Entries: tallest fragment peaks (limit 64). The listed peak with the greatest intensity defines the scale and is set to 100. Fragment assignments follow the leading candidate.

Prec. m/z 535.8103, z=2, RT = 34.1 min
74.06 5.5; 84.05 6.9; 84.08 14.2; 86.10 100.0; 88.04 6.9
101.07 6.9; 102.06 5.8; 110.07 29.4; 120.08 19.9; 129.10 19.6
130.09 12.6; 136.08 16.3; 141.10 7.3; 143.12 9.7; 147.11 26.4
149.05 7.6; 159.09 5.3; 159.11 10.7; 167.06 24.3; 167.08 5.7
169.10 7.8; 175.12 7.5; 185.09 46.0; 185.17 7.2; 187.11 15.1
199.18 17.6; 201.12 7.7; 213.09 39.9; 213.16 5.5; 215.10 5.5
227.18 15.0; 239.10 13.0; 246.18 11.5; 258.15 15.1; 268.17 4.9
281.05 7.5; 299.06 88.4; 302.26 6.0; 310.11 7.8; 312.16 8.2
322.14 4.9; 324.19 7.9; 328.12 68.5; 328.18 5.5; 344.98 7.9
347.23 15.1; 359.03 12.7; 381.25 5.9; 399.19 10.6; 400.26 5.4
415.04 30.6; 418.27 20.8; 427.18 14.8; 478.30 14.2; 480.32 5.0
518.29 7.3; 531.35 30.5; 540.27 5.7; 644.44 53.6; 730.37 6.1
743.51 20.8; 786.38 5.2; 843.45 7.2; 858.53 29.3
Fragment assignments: 147.11 y1, 246.18 y2, 347.23 y3, 418.27 y4, 531.35 y5, 644.44 y6, 743.51 y7, 858.53 y8, 478.30 y9++, 213.09 b2, 328.12 b3, 427.18 b4, 540.27 b5, 129.10 y1-H2O, 130.09 y1-NH3, 400.26 y4-H2O, 310.11 b3-H2O, 88.04 a1, 185.09 a2, 399.19 a4, 185.17 internal-VL-CO, 187.11 internal-DV-CO, 199.18 internal-LL-CO, 201.12 internal-TV, 213.16 internal-VL, 215.10 internal-DV, 227.18 internal-LL, 312.16 internal-PDV, 74.06 imm. T, 84.08 imm. K-NH3, 86.10 imm. L/I
Candidate peptides: {"DPDVLLATVK": "99%"}
Molecular formula: C48H83N11O16
Calculated monoisotopic mass: 1069.6019 Da
Error: +3.8 ppm
Share of listed intensity explained: 62%
Bond coverage: 9 of 9
Protein's organism: Equus caballus
Order not shown by the fragments: none

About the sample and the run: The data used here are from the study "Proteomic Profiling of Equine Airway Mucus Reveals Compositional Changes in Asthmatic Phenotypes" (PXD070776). Species sampled: Equus caballus. Experimental condition: material: airway mucus from bronchoalveolar lavage fluid; extract: Alcian Blue precipitated mucus pellet, FASP tryptic digest. The digesting enzyme was trypsin. Spectra were acquired by HCD fragmentation; the instrument was Q Exactive HF.